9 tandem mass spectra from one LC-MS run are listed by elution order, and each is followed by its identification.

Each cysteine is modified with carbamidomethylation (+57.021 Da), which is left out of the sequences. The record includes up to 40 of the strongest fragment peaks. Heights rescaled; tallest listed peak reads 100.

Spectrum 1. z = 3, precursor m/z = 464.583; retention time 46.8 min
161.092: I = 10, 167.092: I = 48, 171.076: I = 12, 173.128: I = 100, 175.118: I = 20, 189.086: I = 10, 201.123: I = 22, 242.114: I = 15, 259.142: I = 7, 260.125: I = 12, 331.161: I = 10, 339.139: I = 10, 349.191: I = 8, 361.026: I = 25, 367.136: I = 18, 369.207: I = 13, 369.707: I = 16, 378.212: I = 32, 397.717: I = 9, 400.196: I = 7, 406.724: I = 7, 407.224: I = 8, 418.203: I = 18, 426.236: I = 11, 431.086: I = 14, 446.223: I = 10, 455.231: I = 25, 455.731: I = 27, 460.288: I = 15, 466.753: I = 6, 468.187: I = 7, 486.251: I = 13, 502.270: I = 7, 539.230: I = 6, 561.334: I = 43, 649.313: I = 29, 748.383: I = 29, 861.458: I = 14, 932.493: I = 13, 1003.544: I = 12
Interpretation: TVTSAAIVYHMAK (confidence 99%)
Assignments:
| m/z | ion |
|---|---|
| 349.191 | y3 |
| 486.251 | y4 |
| 649.313 | y5 |
| 748.383 | y6 |
| 861.458 | y7 |
| 932.493 | y8 |
| 466.753 | y8(2+) |
| 1003.544 | y9 |
| 502.270 | y9(2+) |
| 201.123 | b2 |
| 173.128 | a2 |
| 242.114 | internal TSA-18 |
| 260.125 | internal TSA |
| 331.161 | internal TSAA |
| 400.196 | internal VYH |

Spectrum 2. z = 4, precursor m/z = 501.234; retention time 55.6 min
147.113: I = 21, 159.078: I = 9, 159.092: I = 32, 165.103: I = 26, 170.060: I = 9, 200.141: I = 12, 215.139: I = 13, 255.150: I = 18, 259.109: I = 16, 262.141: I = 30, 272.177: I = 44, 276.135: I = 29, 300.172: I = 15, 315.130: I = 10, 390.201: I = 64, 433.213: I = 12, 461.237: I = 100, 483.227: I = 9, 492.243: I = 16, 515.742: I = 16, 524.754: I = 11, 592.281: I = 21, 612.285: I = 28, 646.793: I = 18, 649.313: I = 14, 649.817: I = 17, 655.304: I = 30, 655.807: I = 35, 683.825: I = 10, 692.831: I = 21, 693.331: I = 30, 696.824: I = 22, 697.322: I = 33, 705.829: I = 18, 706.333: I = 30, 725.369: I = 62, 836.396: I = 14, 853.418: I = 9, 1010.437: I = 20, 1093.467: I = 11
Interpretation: WLTASHHVDFDTMAGADK (confidence 90%)
Assignments:
| m/z | ion |
|---|---|
| 147.113 | y1 |
| 262.141 | y2 |
| 390.201 | y4 |
| 461.237 | y5 |
| 592.281 | y6 |
| 693.331 | y7 |
| 300.172 | b2 |
| 655.304 | b11(2+) |
| 705.829 | b12(2+) |
| 696.824 | b12-18(2+) |
| 272.177 | a2 |
| 159.078 | internal AS |
| 215.139 | internal LT |
| 315.130 | internal AGAD |
| 159.092 | Imm-W |
| 655.807 | b11(2+) 13C |
| 697.322 | b12-18(2+) 13C |

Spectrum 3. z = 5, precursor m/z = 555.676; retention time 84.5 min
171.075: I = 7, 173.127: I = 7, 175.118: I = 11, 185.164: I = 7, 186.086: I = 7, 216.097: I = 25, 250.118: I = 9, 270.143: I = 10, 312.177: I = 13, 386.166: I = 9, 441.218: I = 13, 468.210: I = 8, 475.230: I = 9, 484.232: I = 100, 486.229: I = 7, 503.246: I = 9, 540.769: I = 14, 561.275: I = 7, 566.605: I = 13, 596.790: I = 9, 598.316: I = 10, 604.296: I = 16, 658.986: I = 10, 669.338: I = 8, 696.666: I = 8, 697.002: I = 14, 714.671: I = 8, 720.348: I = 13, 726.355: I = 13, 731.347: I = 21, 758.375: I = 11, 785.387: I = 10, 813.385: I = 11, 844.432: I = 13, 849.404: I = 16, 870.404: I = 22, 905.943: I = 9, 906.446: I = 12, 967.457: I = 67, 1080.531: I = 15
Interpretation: TNSTVLANYIEDHHVLPGSGIDEHR (confidence 99%)
Assignments:
| m/z | ion |
|---|---|
| 175.118 | y1 |
| 312.177 | y2 |
| 441.218 | y3 |
| 186.086 | y4(3+) |
| 669.338 | y5 |
| 726.355 | y6 |
| 813.385 | y7 |
| 870.404 | y8 |
| 967.457 | y9 |
| 484.232 | y9(2+) |
| 1080.531 | y10 |
| 540.769 | y10(2+) |
| 849.404 | y15(2+) |
| 566.605 | y15(3+) |
| 905.943 | y16(2+) |
| 604.296 | y16(3+) |
| 696.666 | y18(3+) |
| 720.348 | y19(3+) |
| 216.097 | b2 |
| 503.246 | b5 |
| 475.230 | y9-18(2+) |
| 386.166 | b4-18 |
| 598.316 | b6-18 |
| 697.002 | y18(3+) 13C |
| 906.446 | y16(2+) 13C |

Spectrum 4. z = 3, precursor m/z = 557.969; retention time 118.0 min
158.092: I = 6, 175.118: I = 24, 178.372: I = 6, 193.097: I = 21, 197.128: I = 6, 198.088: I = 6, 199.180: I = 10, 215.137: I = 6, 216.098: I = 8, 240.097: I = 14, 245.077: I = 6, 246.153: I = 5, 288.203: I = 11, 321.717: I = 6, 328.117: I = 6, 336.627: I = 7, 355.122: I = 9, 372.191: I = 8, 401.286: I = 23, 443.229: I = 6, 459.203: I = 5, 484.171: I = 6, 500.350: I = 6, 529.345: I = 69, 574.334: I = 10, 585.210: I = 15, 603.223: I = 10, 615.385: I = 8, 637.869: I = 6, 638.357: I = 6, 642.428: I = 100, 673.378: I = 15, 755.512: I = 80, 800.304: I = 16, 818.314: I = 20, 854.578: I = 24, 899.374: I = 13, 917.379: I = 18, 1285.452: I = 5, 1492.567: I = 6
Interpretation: EQDETSQVLIQILR (confidence 99%)
Assignments:
| m/z | ion |
|---|---|
| 175.118 | y1 |
| 288.203 | y2 |
| 401.286 | y3 |
| 529.345 | y4 |
| 642.428 | y5 |
| 321.717 | y5(2+) |
| 755.512 | y6 |
| 854.578 | y7 |
| 603.223 | b5 |
| 818.314 | b7 |
| 917.379 | b8 |
| 158.092 | y1-17 |
| 240.097 | b2-18 |
| 355.122 | b3-18 |
| 484.171 | b4-18 |
| 585.210 | b5-18 |
| 800.304 | b7-18 |
| 899.374 | b8-18 |
| 198.088 | internal SQ-18 |
| 216.098 | internal SQ |
| 245.077 | internal DE |

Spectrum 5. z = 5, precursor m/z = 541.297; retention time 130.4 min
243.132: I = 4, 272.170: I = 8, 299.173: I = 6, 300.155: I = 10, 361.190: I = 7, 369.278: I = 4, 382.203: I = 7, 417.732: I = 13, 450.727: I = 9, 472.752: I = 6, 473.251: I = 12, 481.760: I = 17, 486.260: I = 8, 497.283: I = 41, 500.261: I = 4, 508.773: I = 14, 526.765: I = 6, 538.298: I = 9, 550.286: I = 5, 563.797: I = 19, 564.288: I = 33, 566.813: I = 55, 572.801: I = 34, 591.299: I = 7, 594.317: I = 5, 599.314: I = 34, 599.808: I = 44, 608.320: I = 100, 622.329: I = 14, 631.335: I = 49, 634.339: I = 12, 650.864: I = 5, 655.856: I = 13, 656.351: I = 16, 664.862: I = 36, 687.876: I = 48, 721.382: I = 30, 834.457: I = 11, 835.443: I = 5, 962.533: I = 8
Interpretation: QQGHRPNVVQALLEGLQLSHPQPR (confidence 99%)
Assignments:
| m/z | ion |
|---|---|
| 272.170 | y2 |
| 497.283 | y4 |
| 634.339 | y5 |
| 361.190 | y6(2+) |
| 834.457 | y7 |
| 417.732 | y7(2+) |
| 481.760 | y8(2+) |
| 538.298 | y9(2+) |
| 566.813 | y10(2+) |
| 631.335 | y11(2+) |
| 687.876 | y12(2+) |
| 508.773 | b9(2+) |
| 572.801 | b10(2+) |
| 382.203 | b10(3+) |
| 608.320 | b11(2+) |
| 664.862 | b12(2+) |
| 472.752 | y8-18(2+) |
| 473.251 | y8-17(2+) |
| 622.329 | y11-18(2+) |
| 450.727 | b8-17(2+) |
| 500.261 | b9-17(2+) |
| 563.797 | b10-18(2+) |
| 564.288 | b10-17(2+) |
| 599.314 | b11-18(2+) |
| 599.808 | b11-17(2+) |
| 655.856 | b12-18(2+) |
| 656.351 | b12-17(2+) |
| 243.132 | internal LE |
| 299.173 | internal VQA |
| 300.155 | internal LEG |

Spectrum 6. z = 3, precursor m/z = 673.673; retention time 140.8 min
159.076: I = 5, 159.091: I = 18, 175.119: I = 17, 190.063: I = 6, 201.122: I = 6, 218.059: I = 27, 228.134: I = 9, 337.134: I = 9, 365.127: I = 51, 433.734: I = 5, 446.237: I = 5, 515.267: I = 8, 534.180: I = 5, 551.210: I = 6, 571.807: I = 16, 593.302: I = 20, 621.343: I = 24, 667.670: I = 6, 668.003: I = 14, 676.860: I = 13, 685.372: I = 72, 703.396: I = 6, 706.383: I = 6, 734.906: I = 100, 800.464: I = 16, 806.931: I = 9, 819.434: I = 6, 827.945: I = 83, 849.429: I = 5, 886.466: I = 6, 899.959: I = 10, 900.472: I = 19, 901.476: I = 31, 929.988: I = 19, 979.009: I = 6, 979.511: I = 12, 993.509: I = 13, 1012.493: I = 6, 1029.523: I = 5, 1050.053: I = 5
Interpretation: CGFWVQVLYYPFRGAR (confidence 99%)
Assignments:
| m/z | ion |
|---|---|
| 175.119 | y1 |
| 703.396 | y6 |
| 433.734 | y7(2+) |
| 1029.523 | y8 |
| 515.267 | y8(2+) |
| 571.807 | y9(2+) |
| 621.343 | y10(2+) |
| 685.372 | y11(2+) |
| 734.906 | y12(2+) |
| 827.945 | y13(2+) |
| 901.476 | y14(2+) |
| 929.988 | y15(2+) |
| 218.059 | b2 |
| 365.127 | b3 |
| 551.210 | b4 |
| 849.429 | y7-17 |
| 1012.493 | y8-17 |
| 676.860 | y11-17(2+) |
| 819.434 | y13-17(2+) |
| 190.063 | a2 |
| 337.134 | a3 |
| 667.670 | precursor-18(3+) |
| 668.003 | precursor-17(3+) |
| 228.134 | internal VQ |
| 159.091 | Imm-W |

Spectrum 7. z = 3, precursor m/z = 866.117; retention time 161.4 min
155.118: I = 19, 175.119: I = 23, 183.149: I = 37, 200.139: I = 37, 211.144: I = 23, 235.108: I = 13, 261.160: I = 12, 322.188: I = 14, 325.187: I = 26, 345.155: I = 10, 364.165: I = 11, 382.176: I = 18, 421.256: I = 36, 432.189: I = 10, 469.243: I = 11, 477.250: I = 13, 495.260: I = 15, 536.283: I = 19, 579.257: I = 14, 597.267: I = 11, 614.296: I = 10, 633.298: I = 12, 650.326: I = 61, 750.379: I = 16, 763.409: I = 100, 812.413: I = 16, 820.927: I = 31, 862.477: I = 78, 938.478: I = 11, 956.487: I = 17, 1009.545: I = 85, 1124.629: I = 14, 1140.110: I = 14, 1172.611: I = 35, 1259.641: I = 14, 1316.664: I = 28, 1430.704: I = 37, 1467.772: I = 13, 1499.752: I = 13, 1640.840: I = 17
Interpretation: FSQSFFLVPLNGSYFVLNDVFR (confidence 99%)
Assignments:
| m/z | ion |
|---|---|
| 175.119 | y1 |
| 322.188 | y2 |
| 421.256 | y3 |
| 536.283 | y4 |
| 650.326 | y5 |
| 763.409 | y6 |
| 862.477 | y7 |
| 1009.545 | y8 |
| 1172.611 | y9 |
| 1259.641 | y10 |
| 1316.664 | y11 |
| 1430.704 | y12 |
| 1640.840 | y14 |
| 820.927 | y14(2+) |
| 235.108 | b2 |
| 597.267 | b5 |
| 956.487 | b8 |
| 633.298 | y5-17 |
| 812.413 | y14-17(2+) |
| 345.155 | b3-18 |
| 432.189 | b4-18 |
| 579.257 | b5-18 |
| 938.478 | b8-18 |
| 183.149 | internal PL-28 |
| 211.144 | internal PL |
| 261.160 | internal FL |
| 325.187 | internal PLN |
| 364.165 | internal SFF-18 |
| 382.176 | internal SFF |
| 469.243 | internal PLNGS |
| 495.260 | internal SFFL |

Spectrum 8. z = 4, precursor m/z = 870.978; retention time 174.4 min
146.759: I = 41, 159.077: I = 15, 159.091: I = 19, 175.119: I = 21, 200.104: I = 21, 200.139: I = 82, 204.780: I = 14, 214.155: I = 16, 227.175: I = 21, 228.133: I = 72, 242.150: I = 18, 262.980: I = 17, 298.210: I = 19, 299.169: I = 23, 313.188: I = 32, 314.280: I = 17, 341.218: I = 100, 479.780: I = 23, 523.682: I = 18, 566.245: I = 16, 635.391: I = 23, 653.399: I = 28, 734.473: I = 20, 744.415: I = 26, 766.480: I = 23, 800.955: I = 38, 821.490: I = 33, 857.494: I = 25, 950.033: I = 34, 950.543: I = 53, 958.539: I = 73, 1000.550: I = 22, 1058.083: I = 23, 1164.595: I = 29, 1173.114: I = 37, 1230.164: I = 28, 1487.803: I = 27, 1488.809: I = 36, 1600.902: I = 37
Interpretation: NLLLAQIEQLCANTGQILSSELIHSVLSFLR (confidence 90%)
Assignments:
| m/z | ion |
|---|---|
| 175.119 | y1 |
| 635.391 | y5 |
| 821.490 | y7 |
| 958.539 | y8 |
| 479.780 | y8(2+) |
| 1487.803 | y13 |
| 744.415 | y13(2+) |
| 1600.902 | y14 |
| 800.955 | y14(2+) |
| 857.494 | y15(2+) |
| 950.033 | y17(2+) |
| 1000.550 | y18(2+) |
| 1173.114 | y21(2+) |
| 228.133 | b2 |
| 341.218 | b3 |
| 653.399 | b6 |
| 766.480 | b7 |
| 1164.595 | y21-17(2+) |
| 200.139 | a2 |
| 159.077 | internal TG |
| 200.104 | internal AQ |
| 214.155 | internal QI-28 |
| 227.175 | internal LL |
| 242.150 | internal QI |
| 298.210 | internal LLA |
| 299.169 | internal GQI |
| 313.188 | internal LAQ |
| 1488.809 | y13 13C |

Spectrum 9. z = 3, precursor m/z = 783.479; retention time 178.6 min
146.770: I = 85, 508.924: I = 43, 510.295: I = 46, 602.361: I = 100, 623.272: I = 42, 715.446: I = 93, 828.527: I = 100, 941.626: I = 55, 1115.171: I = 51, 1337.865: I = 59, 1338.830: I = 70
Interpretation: EQSLVDLLIPSLVLLISVLQR (confidence 90%)
Assignments:
| m/z | ion |
|---|---|
| 602.361 | y5 |
| 715.446 | y6 |
| 828.527 | y7 |
| 941.626 | y8 |
| 1337.865 | y12 |

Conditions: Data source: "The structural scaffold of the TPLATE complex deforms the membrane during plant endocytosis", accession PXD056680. Species sampled: Arabidopsis thaliana. Proteins were digested with trypsin.